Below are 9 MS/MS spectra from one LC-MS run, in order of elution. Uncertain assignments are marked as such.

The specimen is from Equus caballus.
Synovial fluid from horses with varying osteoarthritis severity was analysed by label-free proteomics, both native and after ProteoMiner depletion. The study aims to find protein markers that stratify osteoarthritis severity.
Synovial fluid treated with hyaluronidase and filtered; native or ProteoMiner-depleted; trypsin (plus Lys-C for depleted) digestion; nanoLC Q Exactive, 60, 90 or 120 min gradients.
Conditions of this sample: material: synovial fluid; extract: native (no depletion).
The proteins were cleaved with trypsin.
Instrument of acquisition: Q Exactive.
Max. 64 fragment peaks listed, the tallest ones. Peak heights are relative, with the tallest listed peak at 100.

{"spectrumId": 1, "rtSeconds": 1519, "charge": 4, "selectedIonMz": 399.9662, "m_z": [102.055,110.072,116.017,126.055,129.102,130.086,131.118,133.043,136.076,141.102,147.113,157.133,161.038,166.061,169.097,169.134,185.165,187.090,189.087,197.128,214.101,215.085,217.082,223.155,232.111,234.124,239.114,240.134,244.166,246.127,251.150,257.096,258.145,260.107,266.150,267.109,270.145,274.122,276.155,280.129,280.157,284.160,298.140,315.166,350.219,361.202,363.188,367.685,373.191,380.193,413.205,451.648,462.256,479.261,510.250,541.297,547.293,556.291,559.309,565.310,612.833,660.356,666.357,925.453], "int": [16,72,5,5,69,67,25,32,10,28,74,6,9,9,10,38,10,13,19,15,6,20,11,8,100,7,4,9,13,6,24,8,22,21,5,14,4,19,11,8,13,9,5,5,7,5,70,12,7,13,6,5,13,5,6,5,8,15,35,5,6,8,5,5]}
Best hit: LC(+57.02)VLH(+57.02)EKTPVSEK [low, 40%]; else LC(+57.02)VLHEK(+57.02)TPVSEK [very low, 20%]; else LC(+57.02)VLHE(+57.02)KTPVSEK [very low, 10%]; else other [very low, 30%]
Same sequence; the site is what is uncertain.
Observed mass: 1595.836 Da
Peak labels under the best match: immonium E at 102.055, immonium H at 110.072, y1-H2O at 129.102, y1-NH3 at 130.086, immonium C(cam) at 133.043, y1 at 147.113, int PV-CO at 169.134, int SE-CO at 189.087, int PV at 197.128, int SE at 217.082, int C(+57.02)V-CO at 232.111, a2 at 246.127, y2-H2O at 258.145, int C(+57.02)V at 260.107, int PVS-H2O at 266.150, b2 at 274.122, y2 at 276.155, y5++ at 280.157, int PVS at 284.160, y3 at 363.188, b3 at 373.191, int PVSE at 413.205, y4 at 462.256, y5-H2O at 541.297, y9++ at 556.291, y5 at 559.309, int LH(+57.02)EK at 565.310, y10++ at 612.833, y6 at 660.356

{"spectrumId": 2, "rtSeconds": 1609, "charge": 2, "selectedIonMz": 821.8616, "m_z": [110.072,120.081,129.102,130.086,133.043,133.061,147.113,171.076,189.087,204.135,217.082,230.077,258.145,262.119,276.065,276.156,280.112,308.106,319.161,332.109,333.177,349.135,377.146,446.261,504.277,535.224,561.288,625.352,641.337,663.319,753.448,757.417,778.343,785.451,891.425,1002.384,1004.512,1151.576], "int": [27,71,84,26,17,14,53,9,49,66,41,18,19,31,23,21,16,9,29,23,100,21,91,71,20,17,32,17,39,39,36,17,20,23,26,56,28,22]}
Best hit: SEDC(+57.02)FILDHGKDGK with a sodium ion in place of a proton (+21.982 Da) (unlocalised) [fairly high, 90%]
Observed mass: 1641.709 Da
Peak labels: immonium H at 110.072, immonium F at 120.081, y1-H2O at 129.102, y1-NH3 at 130.086, immonium C(cam) at 133.043, y1 at 147.113, a2 at 189.087, y2 at 204.135, b2 at 217.082, int DC(+57.02) at 276.065, int C(+57.02)F-CO at 280.112, int C(+57.02)F at 308.106, y3 at 319.161, b3 at 332.109, y5 at 504.277, y6 at 641.337, y7 at 778.343, y8 at 891.425, b8 at 1002.384, y9 at 1004.512, y10 at 1151.576

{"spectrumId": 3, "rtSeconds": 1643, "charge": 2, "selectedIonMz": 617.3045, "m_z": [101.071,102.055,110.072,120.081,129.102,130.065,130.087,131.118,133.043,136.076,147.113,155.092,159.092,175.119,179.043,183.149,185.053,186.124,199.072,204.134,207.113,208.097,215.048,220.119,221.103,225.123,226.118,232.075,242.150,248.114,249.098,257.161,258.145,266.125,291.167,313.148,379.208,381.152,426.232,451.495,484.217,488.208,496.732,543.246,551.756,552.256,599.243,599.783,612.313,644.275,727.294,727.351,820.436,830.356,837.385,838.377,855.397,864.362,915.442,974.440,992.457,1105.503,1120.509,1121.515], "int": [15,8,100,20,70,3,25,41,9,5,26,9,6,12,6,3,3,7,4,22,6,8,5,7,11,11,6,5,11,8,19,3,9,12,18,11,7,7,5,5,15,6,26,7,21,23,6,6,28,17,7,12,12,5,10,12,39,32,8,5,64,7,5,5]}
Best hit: IQHQDWLSGK plus a sodium ion in place of a proton (+21.982 Da), site not determined [fairly high, 90%]
Observed mass: 1232.594 Da
Peak labels: immonium Q at 101.071, immonium H at 110.072, y1-H2O at 129.102, y1-NH3 at 130.087, y1 at 147.113, immonium W at 159.092, y2-H2O at 186.124, y2 at 204.134, b2-NH3 at 225.123, b2 at 242.150, int LSG at 258.145, int QH at 266.125, y3 at 291.167, b3 at 379.208, y8++ at 496.732, y9-H2O++ at 551.756, y9-H2O++ isotope at 552.256, b5 at 644.275, b6 at 830.356, y7-H2O at 837.385, y7-NH3 at 838.377, y7 at 855.397, y8-H2O at 974.440, y8 at 992.457, y9 at 1120.509, y9 isotope at 1121.515

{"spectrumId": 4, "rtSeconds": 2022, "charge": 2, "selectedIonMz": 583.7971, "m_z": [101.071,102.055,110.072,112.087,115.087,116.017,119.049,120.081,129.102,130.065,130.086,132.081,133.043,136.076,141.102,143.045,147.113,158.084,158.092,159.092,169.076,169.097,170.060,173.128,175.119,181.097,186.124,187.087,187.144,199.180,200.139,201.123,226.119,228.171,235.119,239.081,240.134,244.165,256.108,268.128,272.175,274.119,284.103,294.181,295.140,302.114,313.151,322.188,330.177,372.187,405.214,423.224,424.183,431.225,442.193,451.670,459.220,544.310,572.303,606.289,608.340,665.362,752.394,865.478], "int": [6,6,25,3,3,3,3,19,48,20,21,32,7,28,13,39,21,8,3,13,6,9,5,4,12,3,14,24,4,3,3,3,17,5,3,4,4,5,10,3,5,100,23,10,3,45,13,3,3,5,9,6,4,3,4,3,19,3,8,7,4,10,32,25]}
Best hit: DWLSGK(+57.02)EFK [medium, 75%]; else other [very low, 25%]
Observed mass: 1165.580 Da
Peak labels: immonium E at 102.055, immonium F at 120.081, y1-H2O at 129.102, y1-NH3 at 130.086, y1 at 147.113, immonium W at 159.092, int LS-CO at 173.128, int LS at 201.123, a2 at 274.119, b2-H2O at 284.103, y2 at 294.181, b2 at 302.114, int SGK(+57.02) at 330.177, int GK(+57.02)E at 372.187, y3-H2O at 405.214, y3 at 423.224, int SGK(+57.02)E at 459.220, y4 at 608.340, y5 at 665.362, y6 at 752.394, y7 at 865.478

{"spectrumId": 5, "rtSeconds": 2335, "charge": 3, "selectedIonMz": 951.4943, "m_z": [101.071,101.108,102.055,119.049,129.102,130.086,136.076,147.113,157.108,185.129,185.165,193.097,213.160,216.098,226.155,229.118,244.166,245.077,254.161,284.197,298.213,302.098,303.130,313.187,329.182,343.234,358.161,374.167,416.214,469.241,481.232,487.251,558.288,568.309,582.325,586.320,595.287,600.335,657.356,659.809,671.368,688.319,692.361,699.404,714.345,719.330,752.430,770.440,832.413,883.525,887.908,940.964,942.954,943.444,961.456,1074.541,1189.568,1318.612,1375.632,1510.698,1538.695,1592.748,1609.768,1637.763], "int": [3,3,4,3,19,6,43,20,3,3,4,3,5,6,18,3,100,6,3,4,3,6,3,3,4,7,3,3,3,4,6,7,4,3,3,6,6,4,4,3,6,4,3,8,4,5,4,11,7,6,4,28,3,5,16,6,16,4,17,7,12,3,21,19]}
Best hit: EEVVTVDTWMQGPLKASC(+57.02)LYGQLPK picked at isotope +3 [very low, 35%]; else PEYVYDQNRLQLM(+15.99)TSGILKAQGSPK [very low, 10%]; else other [low, 55%]
Different peptides fit this precursor.
Observed mass: 2851.461 Da (M+3 peak)
Peak labels under the best match: immonium Q at 101.071, immonium K at 101.108, a1 at 102.055, y1-H2O at 129.102, y1-NH3 at 130.086, immonium Y at 136.076, y1 at 147.113, y2-H2O at 226.155, y2 at 244.166, b3 at 358.161, b5 at 558.288, b6 at 657.356, b11 at 1318.612, b12 at 1375.632

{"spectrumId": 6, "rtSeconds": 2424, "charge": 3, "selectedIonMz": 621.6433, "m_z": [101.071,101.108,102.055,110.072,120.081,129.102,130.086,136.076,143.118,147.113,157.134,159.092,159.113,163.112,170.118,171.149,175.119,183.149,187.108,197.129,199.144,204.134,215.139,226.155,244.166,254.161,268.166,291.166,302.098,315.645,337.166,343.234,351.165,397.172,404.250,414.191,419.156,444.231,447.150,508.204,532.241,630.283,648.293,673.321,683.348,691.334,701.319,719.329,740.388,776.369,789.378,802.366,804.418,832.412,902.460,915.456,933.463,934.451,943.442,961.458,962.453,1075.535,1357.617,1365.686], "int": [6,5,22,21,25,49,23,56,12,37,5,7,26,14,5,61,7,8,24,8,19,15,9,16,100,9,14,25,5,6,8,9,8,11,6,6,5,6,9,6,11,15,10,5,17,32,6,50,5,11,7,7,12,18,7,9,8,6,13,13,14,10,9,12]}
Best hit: RPC(+57.02)FSALELD(-18.01)EGYVPK [medium, 75%]; else RPC(+57.02)FSALELDE(-18.01)GYVPK [very low, 10%]; else other [very low, 15%]
Same sequence; the site is what is uncertain.
Protein match: Albumin (ALB, P35747)
Location: 508-523
Observed mass: 1861.908 Da
Peak labels under the best match: immonium K at 101.108, immonium E at 102.055, immonium F at 120.081, y1-H2O at 129.102, y1-NH3 at 130.086, immonium Y at 136.076, y1 at 147.113, int VP at 197.129, y2-H2O at 226.155, y2 at 244.166, b2 at 254.161, b5-H2O++ at 315.645, y3 at 343.234, b6-H2O++ at 351.165, int LD(-18.01)EG at 397.172, b3 at 414.191, int D(-18.01)EGY at 447.150, b5-H2O at 630.283, b5 at 648.293, a6 at 691.334, b6-H2O at 701.319, b6 at 719.329, y7 at 789.378, a7 at 804.418, b7 at 832.412, y8 at 902.460, a8 at 933.463, b8-H2O at 943.442, b8 at 961.458, b8 isotope at 962.453, b12 at 1357.617

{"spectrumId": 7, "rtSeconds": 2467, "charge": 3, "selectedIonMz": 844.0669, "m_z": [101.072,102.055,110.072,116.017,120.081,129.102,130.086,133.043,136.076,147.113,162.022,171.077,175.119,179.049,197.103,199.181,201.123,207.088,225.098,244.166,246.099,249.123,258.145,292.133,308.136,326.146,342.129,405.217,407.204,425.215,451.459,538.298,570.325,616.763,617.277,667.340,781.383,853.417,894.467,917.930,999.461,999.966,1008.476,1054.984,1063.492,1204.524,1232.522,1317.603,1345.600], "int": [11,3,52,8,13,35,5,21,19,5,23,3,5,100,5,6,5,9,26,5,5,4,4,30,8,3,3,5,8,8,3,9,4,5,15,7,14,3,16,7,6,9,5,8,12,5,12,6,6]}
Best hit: HSTVLENLPQEADRDEYQLLC(+57.02) [high, 99%]
Mass error: -0.7 ppm
Bonds covered: 13 of 20
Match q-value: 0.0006
Observed mass: 2529.179 Da
Peak labels: immonium Q at 101.072, immonium E at 102.055, immonium H at 110.072, immonium C(cam) at 133.043, immonium Y at 136.076, y1 at 179.049, a2 at 197.103, int TV at 201.123, b2-H2O at 207.088, b2 at 225.098, y2 at 292.133, b3-H2O at 308.136, b3 at 326.146, y3 at 405.217, b4-H2O at 407.204, b4 at 425.215, b5 at 538.298, b6 at 667.340, b7 at 781.383, b15++ at 853.417, b8 at 894.467, b16++ at 917.930, b17++ at 999.461, b17++ isotope at 999.966, b18-NH3++ at 1054.984, b18++ at 1063.492

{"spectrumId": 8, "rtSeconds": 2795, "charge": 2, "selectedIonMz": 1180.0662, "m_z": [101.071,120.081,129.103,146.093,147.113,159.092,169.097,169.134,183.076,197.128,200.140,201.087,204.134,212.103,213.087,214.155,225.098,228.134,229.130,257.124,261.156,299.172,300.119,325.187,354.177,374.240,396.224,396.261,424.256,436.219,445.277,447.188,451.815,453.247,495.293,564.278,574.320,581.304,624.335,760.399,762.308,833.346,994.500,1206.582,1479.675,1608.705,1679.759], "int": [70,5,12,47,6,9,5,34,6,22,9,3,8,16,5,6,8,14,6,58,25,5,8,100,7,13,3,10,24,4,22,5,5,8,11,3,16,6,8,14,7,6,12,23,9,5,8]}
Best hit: (+57.02)-AQPVQVAEGSEPDSFWEALGGK [medium, 65%]; else other [very low, 35%]
Observed mass: 2358.118 Da
Peak labels: a1 at 101.071, immonium F at 120.081, y1-H2O at 129.103, y1 at 147.113, immonium W at 159.092, int PV-CO at 169.134, int AE-H2O at 183.076, int PV at 197.128, int VQ-CO at 200.140, int AE at 201.087, y2 at 204.134, int PD at 213.087, int VQ at 228.134, a2 at 229.130, b2 at 257.124, y3 at 261.156, int QVA at 299.172, int PDS at 300.119, int QPV at 325.187, b3 at 354.177, y4 at 374.240, int PVQV at 424.256, b4-NH3 at 436.219, y5 at 445.277, int PDSF at 447.188, b4 at 453.247, int PVQVA at 495.293, b5-NH3 at 564.278, y6 at 574.320, b5 at 581.304, int PVQVAE at 624.335, y7 at 760.399, int PDSFWE at 762.308, y9 at 994.500, y11 at 1206.582, y14 at 1479.675, y15 at 1608.705, y16 at 1679.759

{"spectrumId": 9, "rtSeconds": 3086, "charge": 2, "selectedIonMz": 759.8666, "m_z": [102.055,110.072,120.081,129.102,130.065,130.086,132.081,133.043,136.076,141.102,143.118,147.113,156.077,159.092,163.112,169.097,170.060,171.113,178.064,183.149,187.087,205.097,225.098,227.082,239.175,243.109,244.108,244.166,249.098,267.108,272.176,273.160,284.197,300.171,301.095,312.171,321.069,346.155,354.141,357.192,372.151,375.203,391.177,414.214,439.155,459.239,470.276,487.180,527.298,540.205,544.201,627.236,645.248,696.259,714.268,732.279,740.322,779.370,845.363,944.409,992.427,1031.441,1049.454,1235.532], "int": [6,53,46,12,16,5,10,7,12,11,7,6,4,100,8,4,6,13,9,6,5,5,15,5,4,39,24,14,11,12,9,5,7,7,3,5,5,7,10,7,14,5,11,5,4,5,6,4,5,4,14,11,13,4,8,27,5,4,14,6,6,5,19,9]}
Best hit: LGIWGFLSTGDEHS [high, 99%]
Mass error: +2.4 ppm
Bonds covered: 11 of 13
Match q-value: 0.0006
Observed mass: 1517.719 Da
Peak labels: immonium E at 102.055, immonium H at 110.072, immonium F at 120.081, a2 at 143.118, immonium W at 159.092, b2 at 171.113, int GF at 205.097, y2-H2O at 225.098, y2 at 243.109, int WG at 244.108, int EH-H2O at 249.098, int EH at 267.108, int IW-CO at 272.176, b3 at 284.197, int IW at 300.171, y3-H2O at 354.141, int GIW at 357.192, y3 at 372.151, int WGF at 391.177, int GIWG at 414.214, int GDEH at 439.155, b4 at 470.276, y4 at 487.180, b5 at 527.298, y5 at 544.201, y6-H2O at 627.236, y6 at 645.248, y7-H2O at 714.268, y7 at 732.279, y8 at 845.363, y9 at 992.427, y10-H2O at 1031.441, y10 at 1049.454, y11 at 1235.532